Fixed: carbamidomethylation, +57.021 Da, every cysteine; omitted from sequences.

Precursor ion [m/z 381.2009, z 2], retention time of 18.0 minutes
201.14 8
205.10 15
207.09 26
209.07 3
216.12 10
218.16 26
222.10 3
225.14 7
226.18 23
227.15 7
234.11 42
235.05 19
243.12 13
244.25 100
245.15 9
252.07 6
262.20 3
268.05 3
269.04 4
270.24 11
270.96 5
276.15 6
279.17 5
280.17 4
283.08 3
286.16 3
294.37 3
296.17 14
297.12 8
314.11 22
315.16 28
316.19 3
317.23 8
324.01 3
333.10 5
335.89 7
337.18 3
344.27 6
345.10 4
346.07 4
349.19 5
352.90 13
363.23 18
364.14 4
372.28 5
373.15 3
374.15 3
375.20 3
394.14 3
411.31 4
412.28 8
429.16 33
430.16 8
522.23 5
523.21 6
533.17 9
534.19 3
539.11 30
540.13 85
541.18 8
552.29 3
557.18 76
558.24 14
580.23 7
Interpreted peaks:
  244.25 y2 +PK
  429.16 y4 +NA
  557.18 y5 +Q
  352.90 y6^2 +F
  205.10 b2 +GF
  333.10 b3 +Q
  226.18 y2-H2O
  315.16 y3 or b3-H2O
  558.24 y5+i
Best match: GFQNAPK
P(correct): 99%
Calculated monoisotopic mass: 760.3868 Da | Precursor mass error: +0.6 ppm | Intensity explained: 37% | Bonds covered: 4 of 6 | Source protein: Ribonuclease R (rnr, O32231) | Protein's organism: Bacillus subtilis

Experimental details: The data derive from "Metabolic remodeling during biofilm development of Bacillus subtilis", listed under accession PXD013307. Sampled organism(s): Bacillus subtilis subsp. subtilis NCIB 3610 = ATCC 6051 = DSM 10. Conditions of this sample: strain: NCIB 3610; material: pellicle biofilm cells; time: 28 h. Proteins were proteolysed with trypsin. MS2 fragmentation method: HCD. Fragment m/z values are accurate only to about 0.5.